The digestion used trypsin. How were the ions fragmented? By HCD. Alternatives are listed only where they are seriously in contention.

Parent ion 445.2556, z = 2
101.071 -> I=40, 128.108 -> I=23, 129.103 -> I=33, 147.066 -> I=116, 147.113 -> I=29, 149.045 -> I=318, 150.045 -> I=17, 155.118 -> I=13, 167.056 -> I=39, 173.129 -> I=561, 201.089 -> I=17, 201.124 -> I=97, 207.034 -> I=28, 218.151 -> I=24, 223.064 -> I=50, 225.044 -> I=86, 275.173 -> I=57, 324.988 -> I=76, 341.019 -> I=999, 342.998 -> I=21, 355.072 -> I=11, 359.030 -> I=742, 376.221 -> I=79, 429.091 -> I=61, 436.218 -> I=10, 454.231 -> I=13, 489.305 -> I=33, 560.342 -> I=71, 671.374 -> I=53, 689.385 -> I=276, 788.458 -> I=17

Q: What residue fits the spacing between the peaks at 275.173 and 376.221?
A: The two peaks differ by 101.048; this matches threonine (T), residue mass 101.048.

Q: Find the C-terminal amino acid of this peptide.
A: Lysine, symbol K.

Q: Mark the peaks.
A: {"y1 +K": 147.11, "y2 +A": 218.15, "y3 +G": 275.17, "y4 +T": 376.22, "y5 +L": 489.31, "y6 +A": 560.34, "y7 +E": 689.39, "y8 +V": 788.46, "b2 +TV": 201.12, "y1-18": 129.10, "y7-18": 671.37, "a2": 173.13}

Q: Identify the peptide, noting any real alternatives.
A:
1) TVEALTGAK (almost certain)

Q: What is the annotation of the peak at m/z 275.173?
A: The ion y3 accounts for m/z 275.173: the last 3 residues (GAK), charge 1+.

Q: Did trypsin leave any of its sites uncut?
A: Zero missed sites.

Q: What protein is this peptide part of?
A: 2-isopropylmalate synthase 2, mitochondrial (LEU9, Q12166), residues 140 to 148 (other genes whose proteins hold it: 1).

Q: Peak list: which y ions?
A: y1, y2, y3, y4, y5, y6, y7 and y8.